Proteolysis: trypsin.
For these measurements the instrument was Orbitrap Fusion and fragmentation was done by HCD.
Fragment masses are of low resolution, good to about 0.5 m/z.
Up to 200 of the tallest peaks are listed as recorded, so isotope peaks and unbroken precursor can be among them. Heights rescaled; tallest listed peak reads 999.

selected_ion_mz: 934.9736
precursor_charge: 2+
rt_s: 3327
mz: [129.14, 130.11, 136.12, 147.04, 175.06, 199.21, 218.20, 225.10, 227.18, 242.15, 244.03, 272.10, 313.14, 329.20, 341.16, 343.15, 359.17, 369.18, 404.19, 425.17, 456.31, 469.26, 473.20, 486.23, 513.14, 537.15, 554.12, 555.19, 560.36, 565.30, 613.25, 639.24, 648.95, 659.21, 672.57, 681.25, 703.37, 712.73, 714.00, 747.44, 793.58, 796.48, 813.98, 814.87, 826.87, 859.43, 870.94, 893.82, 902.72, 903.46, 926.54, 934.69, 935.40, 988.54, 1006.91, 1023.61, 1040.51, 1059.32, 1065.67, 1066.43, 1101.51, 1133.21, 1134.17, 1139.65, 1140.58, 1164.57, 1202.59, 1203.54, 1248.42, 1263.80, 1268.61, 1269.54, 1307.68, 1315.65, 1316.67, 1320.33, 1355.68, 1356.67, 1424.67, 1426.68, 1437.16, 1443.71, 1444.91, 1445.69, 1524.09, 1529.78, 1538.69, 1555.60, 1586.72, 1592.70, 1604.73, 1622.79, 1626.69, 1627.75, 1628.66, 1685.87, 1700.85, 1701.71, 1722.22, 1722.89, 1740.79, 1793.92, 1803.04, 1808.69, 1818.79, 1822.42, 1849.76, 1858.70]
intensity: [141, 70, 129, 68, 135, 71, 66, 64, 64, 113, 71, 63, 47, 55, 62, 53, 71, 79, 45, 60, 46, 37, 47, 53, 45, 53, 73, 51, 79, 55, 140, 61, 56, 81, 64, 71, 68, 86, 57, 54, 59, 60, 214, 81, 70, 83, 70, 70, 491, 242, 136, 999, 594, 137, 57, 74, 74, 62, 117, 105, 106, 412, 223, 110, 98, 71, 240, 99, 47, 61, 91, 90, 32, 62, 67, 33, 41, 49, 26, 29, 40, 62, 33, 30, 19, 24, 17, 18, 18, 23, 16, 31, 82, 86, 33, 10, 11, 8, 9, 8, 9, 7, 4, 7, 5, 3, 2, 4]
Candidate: YNM(+15.99)ELTLEEAVRGVTK
Chance of being right: 99%
Chemical formula: C80H133N21O28S; Matched intensity: 19%; Observed mass: 1867.933 Da; Order taken from the database: Y1-N2, G13-T15
Peak annotations: 147.04 y1; 404.19 y4; 560.36 y5; 659.21 y6; 859.43 y8; 988.54 y9; 1101.51 y10; 1202.59 y11; 1315.65 y12; 796.48 y14^2; 425.17 b3; 554.12 b4; 1139.65 b9; 1722.89 b15; 129.14 y1-H2O; 329.20 y3-H2O; 1426.68 y13-H2O; 537.15 b4-NH3; 1604.73 b14-NH3; 639.24 a5; 1140.58 b9 isotope; 1203.54 y11 isotope